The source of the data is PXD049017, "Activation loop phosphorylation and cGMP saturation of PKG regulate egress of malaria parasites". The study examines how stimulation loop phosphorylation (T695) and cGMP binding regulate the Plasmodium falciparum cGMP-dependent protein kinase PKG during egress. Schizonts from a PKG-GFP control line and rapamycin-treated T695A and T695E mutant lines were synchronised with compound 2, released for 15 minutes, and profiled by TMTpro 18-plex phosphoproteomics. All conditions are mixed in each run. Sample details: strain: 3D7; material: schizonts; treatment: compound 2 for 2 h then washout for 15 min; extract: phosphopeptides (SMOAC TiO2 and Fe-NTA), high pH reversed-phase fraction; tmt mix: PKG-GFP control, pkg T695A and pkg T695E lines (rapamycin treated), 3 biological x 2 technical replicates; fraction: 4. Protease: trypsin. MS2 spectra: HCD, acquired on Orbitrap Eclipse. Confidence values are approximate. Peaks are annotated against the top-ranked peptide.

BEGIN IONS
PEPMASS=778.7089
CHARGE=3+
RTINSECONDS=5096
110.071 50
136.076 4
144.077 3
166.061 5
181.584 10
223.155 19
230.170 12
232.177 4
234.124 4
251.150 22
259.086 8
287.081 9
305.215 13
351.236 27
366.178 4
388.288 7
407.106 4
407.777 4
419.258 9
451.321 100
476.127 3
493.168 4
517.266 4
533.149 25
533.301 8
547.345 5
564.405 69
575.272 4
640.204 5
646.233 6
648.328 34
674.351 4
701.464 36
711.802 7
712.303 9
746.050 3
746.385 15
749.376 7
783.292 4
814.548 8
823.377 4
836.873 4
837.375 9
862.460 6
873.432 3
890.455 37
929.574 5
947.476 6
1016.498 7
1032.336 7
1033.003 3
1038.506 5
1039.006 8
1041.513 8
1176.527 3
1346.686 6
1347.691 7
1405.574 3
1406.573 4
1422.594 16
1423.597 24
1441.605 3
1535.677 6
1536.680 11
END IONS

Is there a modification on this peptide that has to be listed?
Yes, it bears a TMTpro tag on the N-terminus, phosphorylation on S7, carbamidomethylation on C8 and a TMTpro tag on K14.

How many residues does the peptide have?
14 amino acid residues.

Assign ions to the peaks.
y1 +K[+304.2071] = 451.321, y2 +I = 564.405, y3 +H = 701.464, y3²⁺ = 351.236, y4 +I = 814.548, y4²⁺ = 407.777, y5 +D = 929.574, b1 +[+304.2071]-N = 419.258, b2 +N = 533.301, b3 +D = 648.328, b5 +EI = 890.455, b6 +G = 947.476, y9-H3PO4 = 1346.686, b5-NH3 = 873.432, b7-H3PO4 = 1016.498, b8-H3PO4 = 1176.527, b10-H3PO4 = 1422.594, b11-H3PO4 = 1535.677, b12-H3PO4²⁺ = 836.873, a5 = 862.460, precursor-H3PO4³⁺ = 746.050, internal IH-CO = 223.155, internal IH = 251.150, internal DIH = 366.178, internal C[+57.0215]MD = 407.106, immonium H = 110.071, tag ion = 305.215, y9-H3PO4+i = 1347.691, b10-H3PO4+i = 1423.597

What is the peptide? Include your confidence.
[+304.2071]-NNDEIGS[+79.9663]C[+57.0215]MDIHIK[+304.2071]
Match probability: 99%

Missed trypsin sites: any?
The peptide contains none.

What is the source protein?
SCD domain-containing protein (PF3D7_1456500, Q8IKR4), residues 1765 to 1778.

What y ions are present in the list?
y1, y2, y3, y4 and y5.

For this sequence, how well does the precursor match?
m/z (calc) = 778.7087; error = +0.3 ppm.